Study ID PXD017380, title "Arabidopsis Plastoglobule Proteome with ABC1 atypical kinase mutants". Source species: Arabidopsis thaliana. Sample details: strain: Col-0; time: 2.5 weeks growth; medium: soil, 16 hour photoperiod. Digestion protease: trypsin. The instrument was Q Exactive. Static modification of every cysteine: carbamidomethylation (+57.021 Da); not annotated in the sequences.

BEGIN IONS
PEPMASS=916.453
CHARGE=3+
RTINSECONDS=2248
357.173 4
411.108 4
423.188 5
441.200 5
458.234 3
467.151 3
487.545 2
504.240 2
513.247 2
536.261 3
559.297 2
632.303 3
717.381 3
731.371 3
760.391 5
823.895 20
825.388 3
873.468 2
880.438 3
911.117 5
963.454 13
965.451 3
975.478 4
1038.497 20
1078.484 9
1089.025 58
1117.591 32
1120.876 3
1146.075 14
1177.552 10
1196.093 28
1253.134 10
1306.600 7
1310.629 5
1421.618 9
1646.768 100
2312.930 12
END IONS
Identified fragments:
504.240  y4
632.303  y5
731.371  y6
963.454  y8
1078.484  y9
1177.552  y10
1306.600  y11
1421.618  y12
1646.768  y14
823.895  y14²⁺
880.438  y15²⁺
1038.497  y19²⁺
1089.025  y20²⁺
1196.093  y22²⁺
357.173  b3
423.188  y7-NH3²⁺
965.451  y17-H2O²⁺
441.200  b4-NH3
Sequence: QDITITGASTLPKDEVDTMVQEAER (0.99)
Modifications: none; Formula: C114H191N31O45S; Calculated monoisotopic mass: 2746.3331 Da; Share of listed intensity explained: 72%